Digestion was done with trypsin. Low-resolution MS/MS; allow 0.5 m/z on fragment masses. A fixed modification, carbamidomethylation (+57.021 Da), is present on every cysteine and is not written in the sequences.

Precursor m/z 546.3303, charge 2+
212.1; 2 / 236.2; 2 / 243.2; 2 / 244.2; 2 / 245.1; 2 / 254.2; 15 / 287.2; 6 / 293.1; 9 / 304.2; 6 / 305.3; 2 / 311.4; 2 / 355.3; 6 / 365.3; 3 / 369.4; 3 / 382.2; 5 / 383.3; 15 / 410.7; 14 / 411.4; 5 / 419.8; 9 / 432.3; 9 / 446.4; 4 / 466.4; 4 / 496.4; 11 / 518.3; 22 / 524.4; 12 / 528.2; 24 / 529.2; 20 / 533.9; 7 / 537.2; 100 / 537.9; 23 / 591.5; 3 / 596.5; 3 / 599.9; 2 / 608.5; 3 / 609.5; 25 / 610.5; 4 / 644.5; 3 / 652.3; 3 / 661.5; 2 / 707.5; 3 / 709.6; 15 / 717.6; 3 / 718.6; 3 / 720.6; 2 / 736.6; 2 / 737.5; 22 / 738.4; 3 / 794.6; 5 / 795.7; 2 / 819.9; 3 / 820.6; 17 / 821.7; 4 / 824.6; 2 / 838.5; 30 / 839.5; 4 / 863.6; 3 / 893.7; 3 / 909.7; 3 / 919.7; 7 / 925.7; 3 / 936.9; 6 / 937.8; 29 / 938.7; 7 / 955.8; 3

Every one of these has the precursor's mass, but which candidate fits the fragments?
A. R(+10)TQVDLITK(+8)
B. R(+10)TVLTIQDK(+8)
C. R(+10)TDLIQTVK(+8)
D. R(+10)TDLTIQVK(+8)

Chosen: C (R(+10)TDLIQTVK(+8)).

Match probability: 99%
Identified fragments: y2-H2O (236.2), y2 (254.2), b3-H2O (365.3), b3 (383.3), b7 2+ (419.8), y4-NH3 (466.4), b4 (496.4), parent-H2O 2+ (537.2), b5-H2O (591.5), y5 (596.5), b5 (609.5), b5 isotope (610.5), y6 (709.6), b6 (737.5), b6 isotope (738.4), b7-H2O (820.6), y7 (824.6), b7 (838.5), b7 isotope (839.5), b8-H2O (919.7), y8 (925.7), b8 (937.8), b8 isotope (938.7)